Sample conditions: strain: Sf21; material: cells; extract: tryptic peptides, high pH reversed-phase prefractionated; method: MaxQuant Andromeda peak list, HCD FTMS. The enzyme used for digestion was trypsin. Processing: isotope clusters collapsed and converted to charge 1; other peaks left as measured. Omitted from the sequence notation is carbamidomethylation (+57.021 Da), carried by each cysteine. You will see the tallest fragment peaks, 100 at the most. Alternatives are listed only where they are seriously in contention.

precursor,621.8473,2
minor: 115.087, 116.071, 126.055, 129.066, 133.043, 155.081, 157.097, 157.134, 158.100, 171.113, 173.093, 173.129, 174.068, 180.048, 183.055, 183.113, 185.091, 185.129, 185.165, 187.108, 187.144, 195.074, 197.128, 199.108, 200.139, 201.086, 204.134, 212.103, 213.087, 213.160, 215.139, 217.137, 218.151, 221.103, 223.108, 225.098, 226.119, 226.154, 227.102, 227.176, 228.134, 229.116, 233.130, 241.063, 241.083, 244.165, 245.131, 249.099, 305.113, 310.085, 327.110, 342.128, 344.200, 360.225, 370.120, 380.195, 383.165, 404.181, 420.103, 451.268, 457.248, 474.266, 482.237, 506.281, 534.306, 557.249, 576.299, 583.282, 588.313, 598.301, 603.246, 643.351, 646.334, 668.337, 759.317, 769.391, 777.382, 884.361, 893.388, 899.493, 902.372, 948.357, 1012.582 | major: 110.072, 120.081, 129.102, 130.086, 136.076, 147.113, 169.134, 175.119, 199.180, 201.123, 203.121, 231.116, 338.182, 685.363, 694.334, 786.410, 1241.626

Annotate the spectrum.
147.11 -> y1+ +K; 204.13 -> y2+ +G; 360.23 -> y4+ +GV; 474.27 -> y5+ +N; 588.31 -> y6+ +N; 685.36 -> y7+ +P; 786.41 -> y8+ +T; 899.49 -> y9+ +I; 1012.58 -> y10+ +I; 231.12 -> b2+ +MV; 344.20 -> b3+ +I; 129.10 -> y1-H2O+; 130.09 -> y1-NH3+; 187.11 -> y2-NH3+; 668.34 -> y7-NH3+; 769.39 -> y8-NH3+; 203.12 -> a2+; 383.17 -> int(PNNG); 482.24 -> int(PNNGV)

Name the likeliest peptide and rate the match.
{"MVIITPNNGVGK": "99%"}

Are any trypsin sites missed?
Missed cleavages: none.

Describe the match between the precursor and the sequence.
The m/z calculates to 621.8474, so the error is -0.1 ppm.

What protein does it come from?
Scavenger receptor class B member 1 (LOC118280286, A0A9R0DJ25, Spodoptera frugiperda), residues 25 to 36.